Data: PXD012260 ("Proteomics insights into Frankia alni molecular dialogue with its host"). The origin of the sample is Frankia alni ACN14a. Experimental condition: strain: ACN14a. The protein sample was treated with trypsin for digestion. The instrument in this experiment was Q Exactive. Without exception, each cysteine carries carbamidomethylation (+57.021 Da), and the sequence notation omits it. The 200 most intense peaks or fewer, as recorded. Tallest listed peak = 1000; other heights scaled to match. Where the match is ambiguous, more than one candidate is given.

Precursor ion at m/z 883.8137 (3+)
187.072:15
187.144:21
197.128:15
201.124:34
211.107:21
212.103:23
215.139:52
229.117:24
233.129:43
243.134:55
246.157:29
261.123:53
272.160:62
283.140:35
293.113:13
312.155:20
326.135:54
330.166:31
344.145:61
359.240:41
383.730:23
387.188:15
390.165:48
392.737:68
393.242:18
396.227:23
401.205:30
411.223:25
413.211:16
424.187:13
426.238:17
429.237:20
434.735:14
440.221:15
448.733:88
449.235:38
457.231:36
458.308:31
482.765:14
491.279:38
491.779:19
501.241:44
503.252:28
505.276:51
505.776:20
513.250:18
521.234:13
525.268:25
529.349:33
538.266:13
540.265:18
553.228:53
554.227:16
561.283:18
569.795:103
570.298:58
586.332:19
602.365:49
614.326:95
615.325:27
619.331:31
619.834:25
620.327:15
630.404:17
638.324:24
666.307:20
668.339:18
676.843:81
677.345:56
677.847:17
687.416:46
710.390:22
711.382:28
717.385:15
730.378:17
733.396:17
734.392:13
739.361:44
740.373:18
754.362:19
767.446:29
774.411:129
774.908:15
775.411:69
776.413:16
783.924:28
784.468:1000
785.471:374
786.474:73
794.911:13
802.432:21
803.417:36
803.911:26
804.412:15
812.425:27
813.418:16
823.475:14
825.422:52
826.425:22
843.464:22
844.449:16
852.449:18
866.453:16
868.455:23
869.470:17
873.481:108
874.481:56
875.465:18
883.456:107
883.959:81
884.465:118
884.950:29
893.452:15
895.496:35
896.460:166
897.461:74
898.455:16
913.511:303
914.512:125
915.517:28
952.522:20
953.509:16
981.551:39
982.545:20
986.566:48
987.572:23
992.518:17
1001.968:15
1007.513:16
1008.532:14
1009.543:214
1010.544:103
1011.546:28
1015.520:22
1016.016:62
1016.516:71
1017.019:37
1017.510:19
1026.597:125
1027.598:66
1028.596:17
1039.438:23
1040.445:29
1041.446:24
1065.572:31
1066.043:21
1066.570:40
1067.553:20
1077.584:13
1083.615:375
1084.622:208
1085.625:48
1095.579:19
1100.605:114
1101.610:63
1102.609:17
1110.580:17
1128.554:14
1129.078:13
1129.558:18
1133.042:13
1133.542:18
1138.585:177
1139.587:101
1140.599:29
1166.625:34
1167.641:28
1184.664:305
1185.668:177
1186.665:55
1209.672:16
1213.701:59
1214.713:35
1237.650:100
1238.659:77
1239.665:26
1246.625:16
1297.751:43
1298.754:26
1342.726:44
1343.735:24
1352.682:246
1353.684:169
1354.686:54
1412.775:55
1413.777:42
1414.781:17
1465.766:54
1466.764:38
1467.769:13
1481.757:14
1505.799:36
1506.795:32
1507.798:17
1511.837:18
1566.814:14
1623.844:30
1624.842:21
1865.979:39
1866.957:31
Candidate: ADASRLPNAIEVDITGLEPGTAVLAR (prob. 99%)
Modifications: none
Elemental formula: C114H193N33O39
Theoretical neutral mass: 2648.4133 Da
Precursor mass error: +2.2 ppm
Explained intensity: 70%
Taxon: Frankia alni
Precursor neutral mass: 2648.419 Da
Residues the ladder does not order: A1-D2, A3-R5, G20-T21, A25-R26
Interpreted peaks: y_2 at 246.157; y_3 at 359.240; y_4 at 458.308; y_5 at 529.349; y_7 at 687.416; y_8 at 784.468; y_8++ at 392.737; y_9 at 913.511; y_10 at 1026.597; y_11 at 1083.615; y_12 at 1184.664; y_13 at 1297.751; y_14 at 1412.775; y_15 at 1511.837; b_2 at 187.072; b_5 at 501.241; b_6 at 614.326; b_7 at 711.382; b_8 at 825.422; b_8++ at 413.211; b_9 at 896.460; b_9++ at 448.733; b_10 at 1009.543; b_10++ at 505.276; b_11 at 1138.585; b_11++ at 569.795; b_12 at 1237.650; b_12++ at 619.331; b_13 at 1352.682; b_13++ at 676.843; b_14 at 1465.766; b_15 at 1566.814; b_16 at 1623.844; b_16++ at 812.425; y_8-NH3 at 767.446; y_8-H2O++ at 383.730; y_9-H2O at 895.496; b_9-NH3++ at 440.221; b_10-NH3 at 992.518; b_11-NH3++ at 561.283; b_16-H2O++ at 803.417; a_6 at 586.332; a_10 at 981.551; internal IT-CO at 187.144; internal IT-H2O at 197.128; internal EV-CO at 201.124; internal EV-H2O at 211.107; internal PN at 212.103; internal IT at 215.139; internal EV at 229.117; internal IE at 243.134; internal ITG at 272.160; internal PNA at 283.140; internal DIT-H2O at 312.155; internal EVD-H2O at 326.135; internal DIT at 330.166; internal EVD at 344.145; internal DITG at 387.188; internal LPNA at 396.227; internal TGLE at 401.205; internal PGTAV at 426.238; internal VDIT at 429.237; internal IEVD at 457.231; internal PNAIE at 525.268; y_8++ isotope at 393.242; b_9++ isotope at 449.235; b_10++ isotope at 505.776; b_11++ isotope at 570.298; b_6 isotope at 615.325; b_12++ isotope at 619.834; b_13++ isotope at 677.345; b_13++ 2nd isotope at 677.847; y_8 isotope at 785.471; y_8 2nd isotope at 786.474; b_8 isotope at 826.425; b_9 isotope at 897.461; y_9 isotope at 914.512; y_9 2nd isotope at 915.517; b_10 isotope at 1010.544; b_10 2nd isotope at 1011.546; y_10 isotope at 1027.598; y_10 2nd isotope at 1028.596; y_11 isotope at 1084.622; y_11 2nd isotope at 1085.625; b_11 isotope at 1139.587; b_11 2nd isotope at 1140.599; y_12 isotope at 1185.668; y_12 2nd isotope at 1186.665; b_12 isotope at 1238.659; b_12 2nd isotope at 1239.665; y_13 isotope at 1298.754; b_13 isotope at 1353.684; b_13 2nd isotope at 1354.686; y_14 isotope at 1413.777; y_14 2nd isotope at 1414.781; b_14 isotope at 1466.764; b_14 2nd isotope at 1467.769; b_16 isotope at 1624.842